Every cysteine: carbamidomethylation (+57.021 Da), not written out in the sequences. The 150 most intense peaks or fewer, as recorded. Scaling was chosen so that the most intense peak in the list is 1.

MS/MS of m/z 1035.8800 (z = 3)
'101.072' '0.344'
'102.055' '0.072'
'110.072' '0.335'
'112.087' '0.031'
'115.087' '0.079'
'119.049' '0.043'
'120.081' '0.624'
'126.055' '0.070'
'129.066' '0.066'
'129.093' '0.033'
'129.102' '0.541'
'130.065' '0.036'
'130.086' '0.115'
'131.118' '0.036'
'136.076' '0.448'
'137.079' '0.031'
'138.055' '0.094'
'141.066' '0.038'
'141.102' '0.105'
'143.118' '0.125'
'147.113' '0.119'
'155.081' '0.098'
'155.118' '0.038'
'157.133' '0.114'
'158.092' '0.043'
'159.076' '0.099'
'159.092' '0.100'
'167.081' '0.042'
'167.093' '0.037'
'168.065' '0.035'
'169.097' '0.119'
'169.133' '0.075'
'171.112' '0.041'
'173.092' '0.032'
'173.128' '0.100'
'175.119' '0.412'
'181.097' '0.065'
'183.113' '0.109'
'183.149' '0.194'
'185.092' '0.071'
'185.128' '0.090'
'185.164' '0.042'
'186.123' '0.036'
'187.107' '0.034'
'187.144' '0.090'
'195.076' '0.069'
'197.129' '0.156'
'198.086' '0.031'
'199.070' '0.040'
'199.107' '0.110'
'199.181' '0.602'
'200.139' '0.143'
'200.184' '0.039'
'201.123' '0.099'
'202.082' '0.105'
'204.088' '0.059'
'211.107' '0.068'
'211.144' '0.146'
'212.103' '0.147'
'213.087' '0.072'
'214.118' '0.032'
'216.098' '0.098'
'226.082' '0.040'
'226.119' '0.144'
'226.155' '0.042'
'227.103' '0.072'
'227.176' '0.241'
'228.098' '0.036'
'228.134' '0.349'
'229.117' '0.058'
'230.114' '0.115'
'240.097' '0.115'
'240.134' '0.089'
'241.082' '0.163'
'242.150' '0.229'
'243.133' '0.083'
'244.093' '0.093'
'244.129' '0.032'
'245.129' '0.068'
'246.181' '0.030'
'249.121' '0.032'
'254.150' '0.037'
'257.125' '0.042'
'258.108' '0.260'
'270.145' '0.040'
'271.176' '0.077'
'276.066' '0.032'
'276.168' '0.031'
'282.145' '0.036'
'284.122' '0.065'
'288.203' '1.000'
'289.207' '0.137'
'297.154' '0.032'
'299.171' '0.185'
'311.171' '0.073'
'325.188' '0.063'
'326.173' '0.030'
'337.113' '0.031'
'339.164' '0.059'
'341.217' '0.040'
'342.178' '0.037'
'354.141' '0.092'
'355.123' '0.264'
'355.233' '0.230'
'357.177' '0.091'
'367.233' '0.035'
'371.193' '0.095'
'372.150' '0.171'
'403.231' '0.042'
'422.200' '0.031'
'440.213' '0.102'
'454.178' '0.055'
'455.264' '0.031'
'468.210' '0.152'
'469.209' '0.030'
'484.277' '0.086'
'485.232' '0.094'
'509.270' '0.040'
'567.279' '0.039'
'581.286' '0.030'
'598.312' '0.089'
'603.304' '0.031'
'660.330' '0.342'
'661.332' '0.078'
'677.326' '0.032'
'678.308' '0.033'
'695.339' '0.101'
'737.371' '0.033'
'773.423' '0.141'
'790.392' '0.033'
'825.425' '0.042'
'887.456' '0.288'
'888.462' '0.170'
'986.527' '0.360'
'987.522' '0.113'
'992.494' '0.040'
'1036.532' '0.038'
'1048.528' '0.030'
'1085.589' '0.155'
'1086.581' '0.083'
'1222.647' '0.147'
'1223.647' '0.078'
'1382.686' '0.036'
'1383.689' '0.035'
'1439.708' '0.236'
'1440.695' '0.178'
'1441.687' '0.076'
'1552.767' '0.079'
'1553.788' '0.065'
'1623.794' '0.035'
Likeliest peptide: IIQENLNLALNSASAIGCHVVNIGAEDLR selected as M+1
Probability correct: 85%
Chemical formula: C132H222N40O44S; Explained intensity: 47%; Source protein: Plastin-3 (PLS3, P13797); Position in protein: 192-220
Fragment matches:
y(1): 175.119
y(2): 288.203
y(3): 403.231
y(5): 603.304
y(6): 660.330
y(7): 773.423
y(8): 887.456
y(9): 986.527
y(10): 1085.589
y(11): 1222.647
y(12): 1382.686
y(13): 1439.708
y(20)²⁺: 1048.528
b(2): 227.176
b(3): 355.233
b(4): 484.277
b(5): 598.312
y(1)-NH3: 158.092
y(2)-NH3: 271.176
b(5)-NH3: 581.286
a(2): 199.181
int ASA-H2O: 212.103
int ASA: 230.114
int GAE-H2O: 240.097
int AIG: 242.150
int GAE: 258.108
int NLA: 299.171
int ENL-H2O: 339.164
int LNL: 341.217
int NLN: 342.178
int QEN-H2O: 354.141
int ENL: 357.177
int IQE: 371.193
int QEN: 372.150
int NLNL: 455.264
int IQEN: 485.232
imm Q: 101.072
imm E: 102.055
imm H: 110.072
imm R-NH3: 112.087
a(2)+i: 200.184
y(2)+i: 289.207
y(6)+i: 661.332
y(8)+i: 888.462
y(9)+i: 987.522
y(11)+i: 1223.647
y(12)+i: 1383.689

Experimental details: The sample under study is from Homo sapiens. Sample conditions: strain: HUVEC (primary human umbilical vein endothelial cells); material: endothelial cells; extract: cytoplasmic protein fraction; treatment: untreated control; method: Q Exactive, data-dependent acquisition, label-free. Note that fragmentation was by HCD.